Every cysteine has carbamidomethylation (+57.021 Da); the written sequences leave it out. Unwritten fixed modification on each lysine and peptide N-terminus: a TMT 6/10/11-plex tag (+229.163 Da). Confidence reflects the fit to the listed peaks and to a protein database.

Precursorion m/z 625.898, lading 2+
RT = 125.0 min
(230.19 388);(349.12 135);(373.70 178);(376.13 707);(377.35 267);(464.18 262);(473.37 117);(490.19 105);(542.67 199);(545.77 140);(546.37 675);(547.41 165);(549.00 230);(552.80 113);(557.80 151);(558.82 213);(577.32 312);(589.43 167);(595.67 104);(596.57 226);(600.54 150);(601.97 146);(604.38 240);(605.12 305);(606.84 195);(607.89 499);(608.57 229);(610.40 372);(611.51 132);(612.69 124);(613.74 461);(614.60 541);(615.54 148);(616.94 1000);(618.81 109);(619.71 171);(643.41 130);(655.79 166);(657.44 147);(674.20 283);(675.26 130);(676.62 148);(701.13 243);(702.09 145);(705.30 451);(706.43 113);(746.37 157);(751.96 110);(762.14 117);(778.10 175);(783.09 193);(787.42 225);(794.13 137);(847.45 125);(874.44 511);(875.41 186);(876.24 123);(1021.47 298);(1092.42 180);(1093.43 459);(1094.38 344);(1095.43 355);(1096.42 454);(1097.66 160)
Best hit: FSLQGLK (very high, 98%)
Mods: only the fixed ones
Elemental formula: C53[13C]8H101N11[15N]2O14
Explained intensity: 31%
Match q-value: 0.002
Measured neutral mass: 1249.781 Da
Order not shown by the fragments: G5-L6
Assigned peaks:
(230.19 388) [unassigned];(349.12 135) [a1];(373.70 178) [unassigned];(376.13 707) [y1];(377.35 267) [unassigned];(464.18 262) [b2];(473.37 117) [unassigned];(490.19 105) [unassigned];(542.67 199) [unassigned];(545.77 140) [unassigned];(546.37 675) [y3];(547.41 165) [y3 13C];(549.00 230) [unassigned];(552.80 113) [unassigned];(557.80 151) [unassigned];(558.82 213) [unassigned];(577.32 312) [b3];(589.43 167) [unassigned];(595.67 104) [unassigned];(596.57 226) [unassigned];(600.54 150) [unassigned];(601.97 146) [unassigned];(604.38 240) [unassigned];(605.12 305) [unassigned];(606.84 195) [unassigned];(607.89 499) [unassigned];(608.57 229) [unassigned];(610.40 372) [unassigned];(611.51 132) [unassigned];(612.69 124) [unassigned];(613.74 461) [unassigned];(614.60 541) [unassigned];(615.54 148) [unassigned];(616.94 1000) [precursor-H2O++];(618.81 109) [unassigned];(619.71 171) [unassigned];(643.41 130) [unassigned];(655.79 166) [unassigned];(657.44 147) [unassigned];(674.20 283) [y4];(675.26 130) [y4 13C];(676.62 148) [unassigned];(701.13 243) [unassigned];(702.09 145) [unassigned];(705.30 451) [b4];(706.43 113) [b4 13C];(746.37 157) [unassigned];(751.96 110) [unassigned];(762.14 117) [unassigned];(778.10 175) [unassigned];(783.09 193) [unassigned];(787.42 225) [y5];(794.13 137) [unassigned];(847.45 125) [unassigned];(874.44 511) [y6];(875.41 186) [unassigned];(876.24 123) [unassigned];(1021.47 298) [unassigned];(1092.42 180) [unassigned];(1093.43 459) [unassigned];(1094.38 344) [unassigned];(1095.43 355) [unassigned];(1096.42 454) [unassigned];(1097.66 160) [unassigned]

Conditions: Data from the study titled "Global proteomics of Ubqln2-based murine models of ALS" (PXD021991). The study covers Homo sapiens and Mus musculus. The study asks how loss or mutation of the proteasome shuttle UBQLN2, linked to familial ALS/FTD, changes the proteome of mouse neural tissue. This dataset is one TMT10-plex of hippocampus from Ubqln2 knockout and wild-type littermate male mice. It was split into 12 high-pH reversed-phase fractions, each analysed by SPS-MS3. Sample details: material: hippocampus; tmt channels: Ubqln2 knockout and wild type littermates mixed; method: TMT10-plex SPS-MS3, Orbitrap Fusion; fraction: 11. Proteolysis was carried out with trypsin. MS/MS fragmentation: CID. Fragments were measured at unit resolution, so match them within 0.5 m/z.